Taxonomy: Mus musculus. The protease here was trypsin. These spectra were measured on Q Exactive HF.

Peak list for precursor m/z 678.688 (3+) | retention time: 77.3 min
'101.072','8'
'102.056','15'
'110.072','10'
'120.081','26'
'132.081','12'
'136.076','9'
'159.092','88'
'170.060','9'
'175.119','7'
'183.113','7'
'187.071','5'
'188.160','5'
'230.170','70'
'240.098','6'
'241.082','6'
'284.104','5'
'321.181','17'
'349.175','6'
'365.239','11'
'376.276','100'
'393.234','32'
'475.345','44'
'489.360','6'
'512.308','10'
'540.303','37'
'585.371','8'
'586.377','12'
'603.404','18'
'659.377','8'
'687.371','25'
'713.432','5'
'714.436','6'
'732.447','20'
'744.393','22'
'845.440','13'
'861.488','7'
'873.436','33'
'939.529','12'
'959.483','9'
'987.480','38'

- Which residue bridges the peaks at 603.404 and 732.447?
  Subtraction gives 129.043, which matches the residue mass of glutamate (E) (129.043).

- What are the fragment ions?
  101.072 imm. Q | 102.056 imm. E | 120.081 imm. F | 136.076 imm. Y | 159.092 imm. W | 187.071 int(GE) | 230.170 whole tag | 365.239 a(1) | 376.276 y(1) | 393.234 b(1) | 475.345 y(2) | 512.308 a(2) | 540.303 b(2) | 586.377 y(3)-NH3 | 603.404 y(3) | 659.377 a(3) | 687.371 b(3) | 714.436 y(4)-H2O | 732.447 y(4) | 744.393 b(4) | 845.440 a(5) | 861.488 y(5) | 873.436 b(5) | 959.483 a(6) | 987.480 b(6)

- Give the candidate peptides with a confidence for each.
  (+229.16)-YFFGENWEEQVK(+229.16)
Confidence: high

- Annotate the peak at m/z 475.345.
  The annotation at m/z 475.345 is y(2), which stands for the last 2 residues (VK), charge 1+.

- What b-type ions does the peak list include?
  b1, b2, b3, b4, b5 and b6.

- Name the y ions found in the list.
  y1, y2, y3, y4 and y5.

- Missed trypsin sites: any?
  None were missed.